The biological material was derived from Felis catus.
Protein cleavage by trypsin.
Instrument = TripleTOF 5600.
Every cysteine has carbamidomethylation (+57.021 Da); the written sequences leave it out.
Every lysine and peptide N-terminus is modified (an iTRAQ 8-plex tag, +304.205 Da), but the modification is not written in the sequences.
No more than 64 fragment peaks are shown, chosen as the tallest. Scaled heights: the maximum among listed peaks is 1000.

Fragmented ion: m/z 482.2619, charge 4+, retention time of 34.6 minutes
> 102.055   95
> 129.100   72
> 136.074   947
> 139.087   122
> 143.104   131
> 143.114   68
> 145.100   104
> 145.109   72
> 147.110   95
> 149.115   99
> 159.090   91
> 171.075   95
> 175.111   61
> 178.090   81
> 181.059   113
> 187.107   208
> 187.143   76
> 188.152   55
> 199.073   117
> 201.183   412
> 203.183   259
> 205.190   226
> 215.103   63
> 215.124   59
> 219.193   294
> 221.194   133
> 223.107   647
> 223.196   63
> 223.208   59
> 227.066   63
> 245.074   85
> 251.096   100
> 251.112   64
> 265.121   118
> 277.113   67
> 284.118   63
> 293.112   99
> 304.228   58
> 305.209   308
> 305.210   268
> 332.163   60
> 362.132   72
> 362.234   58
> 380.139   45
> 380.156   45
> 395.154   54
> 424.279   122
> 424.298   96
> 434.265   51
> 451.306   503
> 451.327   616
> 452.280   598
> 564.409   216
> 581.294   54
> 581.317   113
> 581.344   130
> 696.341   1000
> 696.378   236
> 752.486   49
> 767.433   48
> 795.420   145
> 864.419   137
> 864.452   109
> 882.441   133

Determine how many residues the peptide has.
11 residues long.

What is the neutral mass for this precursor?
The value is 1925.018 Da, the product of (m/z − 1.00728) and 4.

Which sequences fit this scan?
FEDVSYESTLK (high)

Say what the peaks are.
102.06 [E immonium], 136.07 [Y immonium], 305.21 [intact tag], 424.28 [a1], 452.28 [b1], 564.41 [y2], 581.32 [b2], 696.34 [b3], 752.49 [y4], 795.42 [b4], 864.45 [b5-H2O], 882.44 [b5]